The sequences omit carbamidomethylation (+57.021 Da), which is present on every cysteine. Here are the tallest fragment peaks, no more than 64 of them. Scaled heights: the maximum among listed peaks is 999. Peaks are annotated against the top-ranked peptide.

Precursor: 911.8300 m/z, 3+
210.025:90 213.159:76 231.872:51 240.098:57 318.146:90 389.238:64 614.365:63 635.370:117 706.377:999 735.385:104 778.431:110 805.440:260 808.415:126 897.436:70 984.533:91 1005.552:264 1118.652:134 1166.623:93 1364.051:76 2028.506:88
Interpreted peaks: 706.377 = y6; 1005.552 = y9; 805.440 = y7; 1118.652 = y10; 808.415 = b14 2+; 984.533 = b9; 318.146 = internal PGY; 213.159 = b2; 389.238 = y3
Candidates, best first:
1. VLATDKQLDNLEQFISLVPGYIEK [90%]
Modified residues: none | Mass error: +1.7 ppm | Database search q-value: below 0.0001 | Protein match: RING-type domain-containing protein (CELE_R74.8, O45722) | Species: Caenorhabditis elegans | Residues the ladder does not order: V1-L2, A3-D9, N10-F14, S16-L17, P19-Y21, I22-K24

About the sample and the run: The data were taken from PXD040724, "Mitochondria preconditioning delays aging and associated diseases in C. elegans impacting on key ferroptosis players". The sample analysed here came from Caenorhabditis elegans. Experimental condition: material: whole worms; extract: tryptic digest of worm lysate. Digestion enzyme: trypsin. The measurements were made on Q Exactive.